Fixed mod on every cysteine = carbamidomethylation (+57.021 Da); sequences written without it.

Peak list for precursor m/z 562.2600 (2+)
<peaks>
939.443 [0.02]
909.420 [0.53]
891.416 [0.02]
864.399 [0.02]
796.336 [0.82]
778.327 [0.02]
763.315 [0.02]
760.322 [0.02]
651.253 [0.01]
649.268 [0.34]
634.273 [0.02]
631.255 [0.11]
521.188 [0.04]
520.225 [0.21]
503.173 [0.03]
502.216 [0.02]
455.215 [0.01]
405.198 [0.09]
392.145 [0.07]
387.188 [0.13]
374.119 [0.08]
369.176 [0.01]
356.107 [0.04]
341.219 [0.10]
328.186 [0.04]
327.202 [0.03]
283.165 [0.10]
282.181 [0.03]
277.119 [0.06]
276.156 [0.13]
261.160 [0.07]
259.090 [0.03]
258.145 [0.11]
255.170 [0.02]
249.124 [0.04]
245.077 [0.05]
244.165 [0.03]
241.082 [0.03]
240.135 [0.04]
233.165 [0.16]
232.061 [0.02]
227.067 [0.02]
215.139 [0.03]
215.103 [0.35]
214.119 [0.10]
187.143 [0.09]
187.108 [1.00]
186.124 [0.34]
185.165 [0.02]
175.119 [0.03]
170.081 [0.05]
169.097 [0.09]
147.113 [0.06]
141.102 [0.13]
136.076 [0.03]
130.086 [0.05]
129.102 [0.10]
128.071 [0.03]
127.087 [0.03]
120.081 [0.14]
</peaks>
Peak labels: 147.113 -> y1 +K, 276.156 -> y2 +E, 405.198 -> y3 +E, 520.225 -> y4 +D, 649.268 -> y5 +E, 796.336 -> y6 +F, 909.420 -> y7 +I, 455.215 -> y7++, 215.103 -> b2 +N(+0.98)V, 328.186 -> b3 +I, 129.102 -> y1-H2O, 130.086 -> y1-NH3, 258.145 -> y2-H2O, 387.188 -> y3-H2O, 502.216 -> y4-H2O, 631.255 -> y5-H2O, 778.327 -> y6-H2O, 891.416 -> y7-H2O, 187.108 -> a2, 227.067 -> int ED-H2O, 233.165 -> int IF-CO, 241.082 -> int EE-H2O, 245.077 -> int ED, 249.124 -> int FE-CO, 259.090 -> int EE, 261.160 -> int IF, 277.119 -> int FE, 356.107 -> int EDE-H2O, 374.119 -> int EDE, 392.145 -> int FED, 521.188 -> int FEDE, 120.081 -> F immonium
Sequence: N(+0.98)VIFEDEEK [0.99]
Modified residues: deamidation on N1; Chemical formula: C49H74N10O20; Precursor error: -2.3 ppm; Cleavages seen: 7 of 8; From protein: ADP-ribosylation factor-binding protein GGA1 (GGA1, Q9UJY5); Species: Homo sapiens; Order taken from the database: N1-V2

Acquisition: The sample material stems from Homo sapiens. Digest: trypsin. Precursor fragmentation: HCD.